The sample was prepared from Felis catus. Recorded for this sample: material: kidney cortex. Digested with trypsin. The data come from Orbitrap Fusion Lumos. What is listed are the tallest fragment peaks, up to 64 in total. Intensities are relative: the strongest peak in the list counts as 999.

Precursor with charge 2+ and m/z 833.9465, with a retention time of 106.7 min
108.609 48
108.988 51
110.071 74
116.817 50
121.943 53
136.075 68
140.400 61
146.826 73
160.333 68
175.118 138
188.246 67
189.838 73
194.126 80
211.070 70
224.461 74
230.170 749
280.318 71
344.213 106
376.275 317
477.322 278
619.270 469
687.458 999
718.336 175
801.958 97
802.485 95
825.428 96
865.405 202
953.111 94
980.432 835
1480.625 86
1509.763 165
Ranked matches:
* [TMT6plex]-NC[Carbamidomethyl]DVFDPITK[TMT6plex], firm
Modifications: a TMT 6/10/11-plex tag on the N-terminus, carbamidomethylation on C2 and a TMT 6/10/11-plex tag on K10
Protein match: BTB domain-containing protein (IVNS1ABP, A0ABI7WKX3)
Observed mass: 1665.878 Da
Stretches of unproven order: C2-D3, P7-I8
Identified fragments:
mz,ion
230.17,cleaved tag
344.21,b1
376.28,y1
477.32,y2
619.27,b3
687.46,y4
718.34,b4
802.49,y5
825.43,precursor-NH3++
865.41,b5
980.43,b6